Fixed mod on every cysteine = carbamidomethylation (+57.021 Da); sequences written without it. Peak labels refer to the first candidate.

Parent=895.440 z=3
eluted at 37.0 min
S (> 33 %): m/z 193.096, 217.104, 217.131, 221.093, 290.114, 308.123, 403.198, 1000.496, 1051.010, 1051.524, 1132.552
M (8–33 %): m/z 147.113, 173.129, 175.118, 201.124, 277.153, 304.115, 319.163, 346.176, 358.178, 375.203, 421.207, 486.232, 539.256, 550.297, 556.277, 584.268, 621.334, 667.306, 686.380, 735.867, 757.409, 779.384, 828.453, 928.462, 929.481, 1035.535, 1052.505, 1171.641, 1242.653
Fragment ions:
175.118: y(1)+
735.867: y(15)++
779.384: y(16)++
928.462: y(20)++
1000.496: y(22)++
1051.010: y(23)++
1132.552: y(24)++
221.093: b(2)+
308.123: b(3)+
421.207: b(4)+
584.268: b(5)+
290.114: b(3)-H2O+
403.198: b(4)-H2O+
667.306: b(6)-H2O+
193.096: a(2)+
556.277: a(5)+
173.129: SL-CO internal
201.124: SL internal
277.153: LY internal
Proposed sequence: GYSLYTGSGGALSSGGTQAQSAPRPASR
How sure: 0.90
Modified residues: none; Formula: C112H178N36O41; Monoisotopic mass: 2683.2950 Da; Matched intensity: 60%; Taxon: Bos taurus; Neutral mass: 2683.298 Da

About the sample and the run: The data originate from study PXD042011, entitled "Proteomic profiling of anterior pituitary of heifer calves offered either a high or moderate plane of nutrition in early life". Organism of origin: Bos taurus. The sample: material: anterior pituitary; time: 21 weeks of age. Enzyme: trypsin. The spectra come from Q Exactive HF, and fragmentation was by HCD.